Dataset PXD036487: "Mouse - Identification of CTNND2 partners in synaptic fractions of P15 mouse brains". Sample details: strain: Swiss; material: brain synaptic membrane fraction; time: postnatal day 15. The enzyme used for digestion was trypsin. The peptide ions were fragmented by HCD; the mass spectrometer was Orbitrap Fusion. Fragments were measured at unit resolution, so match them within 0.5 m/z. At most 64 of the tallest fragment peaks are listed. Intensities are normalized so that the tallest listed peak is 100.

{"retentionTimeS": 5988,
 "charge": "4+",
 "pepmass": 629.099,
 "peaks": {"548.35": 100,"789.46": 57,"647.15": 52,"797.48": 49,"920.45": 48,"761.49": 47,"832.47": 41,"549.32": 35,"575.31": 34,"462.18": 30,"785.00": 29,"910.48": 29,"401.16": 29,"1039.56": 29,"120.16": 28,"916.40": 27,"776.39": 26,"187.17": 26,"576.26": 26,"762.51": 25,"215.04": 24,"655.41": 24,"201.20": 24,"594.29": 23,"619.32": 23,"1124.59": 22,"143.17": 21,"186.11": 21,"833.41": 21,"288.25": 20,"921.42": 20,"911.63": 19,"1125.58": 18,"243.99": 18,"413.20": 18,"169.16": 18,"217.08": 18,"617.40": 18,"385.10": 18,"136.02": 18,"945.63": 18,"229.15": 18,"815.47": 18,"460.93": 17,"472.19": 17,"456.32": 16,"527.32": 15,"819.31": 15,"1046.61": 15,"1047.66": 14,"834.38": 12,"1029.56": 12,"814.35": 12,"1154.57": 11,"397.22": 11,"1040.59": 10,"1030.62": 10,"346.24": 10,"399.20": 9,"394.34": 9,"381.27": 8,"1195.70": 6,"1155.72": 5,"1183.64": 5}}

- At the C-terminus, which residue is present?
  It is arginine (R).

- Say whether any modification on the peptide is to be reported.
  No, none to report.

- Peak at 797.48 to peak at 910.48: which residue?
  The two peaks differ by 113.00; this matches leucine or isoleucine (L/I), residue mass 113.08.

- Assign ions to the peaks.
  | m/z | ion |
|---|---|
| 288.25 | y2 +LR |
| 401.16 | y3 +I |
| 201.20 | y3^2 |
| 548.35 | y4 +F |
| 761.49 | y6 +NV |
| 381.27 | y6^2 |
| 832.47 | y7 +A |
| 945.63 | y8 +L |
| 1046.61 | y9 +T |
| 797.48 | b7 |
| 399.20 | b7^2 |
| 910.48 | b8 +L |
| 1039.56 | b9 +E |
| 1154.57 | b10 +D |
| 785.00 | b14^2 |
| 815.47 | y7-NH3 |
| 1029.56 | y9-NH3 |
| 120.16 | Imm-F |
| 549.32 | y4 13C |
| 762.51 | y6 13C |
| 833.41 | y7 13C |
| 911.63 | b8 13C |
| 1040.59 | b9 13C |
| 1155.72 | b10 13C |

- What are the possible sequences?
  GLLRVEELEDQGQTLANVFILR
ID confidence: high, 99%

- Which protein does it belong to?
  Ephexin-1 (Ngef, Q8CHT1), residues 546 to 567.

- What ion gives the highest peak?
  m/z 548.35 represents y4, namely the last 4 residues (FILR), charge 1+.

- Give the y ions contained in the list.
  y2, y3, y4, y6, y7, y8 and y9.

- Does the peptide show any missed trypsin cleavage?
  The chain stayed uncut after R4, which makes 1.